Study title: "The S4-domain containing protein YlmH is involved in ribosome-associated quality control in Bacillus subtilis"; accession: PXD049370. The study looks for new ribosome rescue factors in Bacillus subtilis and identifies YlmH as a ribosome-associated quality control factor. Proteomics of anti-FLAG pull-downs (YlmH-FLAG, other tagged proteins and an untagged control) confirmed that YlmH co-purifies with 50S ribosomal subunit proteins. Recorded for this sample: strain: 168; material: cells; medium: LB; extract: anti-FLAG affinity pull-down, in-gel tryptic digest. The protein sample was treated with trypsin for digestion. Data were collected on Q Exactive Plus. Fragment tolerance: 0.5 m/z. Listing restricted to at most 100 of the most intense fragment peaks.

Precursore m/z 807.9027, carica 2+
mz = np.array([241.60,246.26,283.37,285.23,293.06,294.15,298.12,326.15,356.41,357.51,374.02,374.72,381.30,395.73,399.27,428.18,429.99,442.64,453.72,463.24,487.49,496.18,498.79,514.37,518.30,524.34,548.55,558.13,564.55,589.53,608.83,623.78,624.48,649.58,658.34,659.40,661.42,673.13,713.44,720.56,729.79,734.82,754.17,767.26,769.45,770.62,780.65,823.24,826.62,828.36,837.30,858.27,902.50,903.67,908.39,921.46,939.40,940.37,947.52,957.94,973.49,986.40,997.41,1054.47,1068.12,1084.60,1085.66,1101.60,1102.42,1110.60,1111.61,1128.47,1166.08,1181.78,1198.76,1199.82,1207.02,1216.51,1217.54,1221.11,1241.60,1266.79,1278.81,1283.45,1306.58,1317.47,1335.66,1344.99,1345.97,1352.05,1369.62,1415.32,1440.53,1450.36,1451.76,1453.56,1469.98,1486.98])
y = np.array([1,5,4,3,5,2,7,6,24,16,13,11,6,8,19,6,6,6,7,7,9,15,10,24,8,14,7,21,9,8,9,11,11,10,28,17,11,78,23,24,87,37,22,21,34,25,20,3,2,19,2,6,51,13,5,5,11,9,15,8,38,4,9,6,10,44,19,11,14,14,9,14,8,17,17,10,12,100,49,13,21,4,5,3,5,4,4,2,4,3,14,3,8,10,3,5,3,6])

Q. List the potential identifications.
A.
1) (+27.99)-EIKDQADENGIQVK	0.90

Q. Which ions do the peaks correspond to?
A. 246.26 (y2), 658.34 (y6), 902.50 (y8), 973.49 (y9), 1101.60 (y10), 1216.51 (y11), 608.83 (y11++), 673.13 (y12++), 729.79 (y13++), 399.27 (b3), 514.37 (b4), 713.44 (b6), 828.36 (b7), 1128.47 (b10), 1241.60 (b11), 1369.62 (b12), 734.82 (b13++), 1084.60 (y10-NH3), 720.56 (y13-H2O++), 381.30 (b3-H2O), 496.18 (b4-H2O), 939.40 (b8-H2O), 1054.47 (b9-NH3), 1451.76 (b13-NH3), 487.49 (y4 or y9++), 903.67 (y8 13C), 1085.66 (y10-NH3 13C), 1217.54 (y11 13C)